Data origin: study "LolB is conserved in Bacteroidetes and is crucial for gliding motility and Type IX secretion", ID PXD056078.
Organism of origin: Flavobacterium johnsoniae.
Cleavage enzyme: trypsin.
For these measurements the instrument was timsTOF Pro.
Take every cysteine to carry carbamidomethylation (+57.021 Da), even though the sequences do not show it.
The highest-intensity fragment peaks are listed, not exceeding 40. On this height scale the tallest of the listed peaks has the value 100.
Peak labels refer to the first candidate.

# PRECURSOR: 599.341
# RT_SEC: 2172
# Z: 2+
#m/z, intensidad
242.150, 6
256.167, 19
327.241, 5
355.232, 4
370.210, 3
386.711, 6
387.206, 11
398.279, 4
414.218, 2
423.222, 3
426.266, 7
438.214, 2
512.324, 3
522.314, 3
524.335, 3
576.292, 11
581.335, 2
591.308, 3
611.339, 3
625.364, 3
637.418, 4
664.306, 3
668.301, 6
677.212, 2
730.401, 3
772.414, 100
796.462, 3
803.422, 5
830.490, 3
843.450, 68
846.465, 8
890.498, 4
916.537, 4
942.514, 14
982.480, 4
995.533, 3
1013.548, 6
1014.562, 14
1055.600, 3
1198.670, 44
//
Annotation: y(6) = 772.41 | y(7) = 843.45 | b(3) = 256.17 | y(8) = 942.51 | y(4) = 576.29 | b(5) = 426.27 | y(6)(2+) = 386.71 | y(9) = 1013.55 | internal AVA = 242.15 | a(4) = 327.24 | a(5) = 398.28 | b(4) = 355.23 | y(9)-H2O = 995.53
Candidate: AIAVAPVTNWR, very high, 99%
Mods: none
Molecular formula: C55H88N16O14
Calculated mass: 1196.6666 Da
Backbone bonds with an ion: 5 of 10
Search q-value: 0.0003
Observed mass: 1196.667 Da
Residues the ladder does not order: A1-I2, P6-V7, T8-R11